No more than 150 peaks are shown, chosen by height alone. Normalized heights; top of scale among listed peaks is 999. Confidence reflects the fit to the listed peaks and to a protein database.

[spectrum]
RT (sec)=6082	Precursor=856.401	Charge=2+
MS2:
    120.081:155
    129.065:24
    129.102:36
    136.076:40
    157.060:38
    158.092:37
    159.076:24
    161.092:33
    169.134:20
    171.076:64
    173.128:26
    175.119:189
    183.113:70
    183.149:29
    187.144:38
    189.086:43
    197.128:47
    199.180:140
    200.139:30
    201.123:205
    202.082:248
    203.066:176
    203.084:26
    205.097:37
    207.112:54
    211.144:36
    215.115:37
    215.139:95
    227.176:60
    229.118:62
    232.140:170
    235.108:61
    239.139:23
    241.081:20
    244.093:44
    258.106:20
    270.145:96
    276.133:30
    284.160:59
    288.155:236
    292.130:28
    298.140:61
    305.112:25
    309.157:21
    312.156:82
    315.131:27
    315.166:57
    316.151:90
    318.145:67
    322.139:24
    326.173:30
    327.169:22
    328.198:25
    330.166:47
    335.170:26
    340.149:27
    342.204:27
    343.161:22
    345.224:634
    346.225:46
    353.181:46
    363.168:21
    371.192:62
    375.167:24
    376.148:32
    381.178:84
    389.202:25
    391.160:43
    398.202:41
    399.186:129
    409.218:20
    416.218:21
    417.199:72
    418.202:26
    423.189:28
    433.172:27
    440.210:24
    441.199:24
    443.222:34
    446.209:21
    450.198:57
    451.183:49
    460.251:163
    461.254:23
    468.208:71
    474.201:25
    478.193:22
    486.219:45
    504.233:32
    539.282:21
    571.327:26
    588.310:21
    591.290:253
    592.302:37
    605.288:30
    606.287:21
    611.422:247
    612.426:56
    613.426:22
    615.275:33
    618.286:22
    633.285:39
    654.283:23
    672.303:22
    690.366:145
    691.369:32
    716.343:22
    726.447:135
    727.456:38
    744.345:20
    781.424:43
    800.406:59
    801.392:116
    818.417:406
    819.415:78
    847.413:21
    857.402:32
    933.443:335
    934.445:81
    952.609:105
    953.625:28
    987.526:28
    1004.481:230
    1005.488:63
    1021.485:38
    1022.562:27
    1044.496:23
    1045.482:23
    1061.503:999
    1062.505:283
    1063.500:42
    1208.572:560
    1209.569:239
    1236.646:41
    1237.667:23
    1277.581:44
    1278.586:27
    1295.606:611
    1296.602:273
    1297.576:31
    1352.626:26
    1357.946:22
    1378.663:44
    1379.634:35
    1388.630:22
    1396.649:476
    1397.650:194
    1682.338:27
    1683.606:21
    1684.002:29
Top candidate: SN(deam)LTSFGADQVMDLGR (98%)
Calculated monoisotopic mass: 1710.7883 Da; Bonds covered: 14 of 15; Precursor neutral mass: 1710.787 Da
Annotation: immonium F (120.081), int GA (129.065), y1-NH3 (158.092), int TS-CO (161.092), int TS-H2O (171.076), y1 (175.119), int LT-CO (187.144), int TS (189.086), int LT-H2O (197.128), int N(deam)L-CO (201.123), b2 (203.066), int FG (205.097), int SF-CO (207.112), y2-NH3 (215.115), int LT (215.139), int N(deam)L (229.118), y2 (232.140), int SF (235.108), int DQ (244.093), int FGA (276.133), a3 (288.155), int SFG (292.130), b3-H2O (298.140), int N(deam)LT-H2O (312.156), int ADQ (315.131), b3 (316.151), y3-NH3 (328.198), int N(deam)LT (330.166), int DQV (343.161), y3 (345.224), y3+i (346.225), int SFGA (363.168), a4 (389.202), int FGAD (391.160), b4-H2O (399.186), b4 (417.199), b4+i (418.202), y4-NH3 (443.222), y4 (460.251), y4+i (461.254), int DQVM (474.201), b5-H2O (486.219), b5 (504.233), y5 (591.290), b6-H2O (633.285), y6 (690.366), y6+i (691.369), y7-H2O (800.406), y7-NH3 (801.392), y7 (818.417), y7+i (819.415), y8 (933.443), y8+i (934.445), y9 (1004.481), y9+i (1005.488), y10 (1061.503), y10+i (1062.505), y10+2i (1063.500), y11 (1208.572), y11+i (1209.569), y12-H2O (1277.581), y12-H2O+i (1278.586), y12 (1295.606), y12+i (1296.602), y13-NH3 (1379.634), y13 (1396.649), y13+i (1397.650)

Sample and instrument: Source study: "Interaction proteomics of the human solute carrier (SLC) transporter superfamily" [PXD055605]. The sample originates from Homo sapiens. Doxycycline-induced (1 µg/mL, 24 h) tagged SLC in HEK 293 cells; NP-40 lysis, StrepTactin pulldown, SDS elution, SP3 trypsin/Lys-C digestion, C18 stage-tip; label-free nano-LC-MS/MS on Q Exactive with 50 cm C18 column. Conditions of this sample: strain: HEK 293 Jump In T-REx; material: cells; genotype: overexpression of strep-HA-tagged SLC15A3; treatment: doxycycline induction; dose: 1 µg/mL doxycycline; time: 24 h induction; medium: high-glucose DMEM with 10% FBS; extract: StrepTactin affinity purification. Protein cleavage by trypsin. Run on Q Exactive, fragmented with HCD.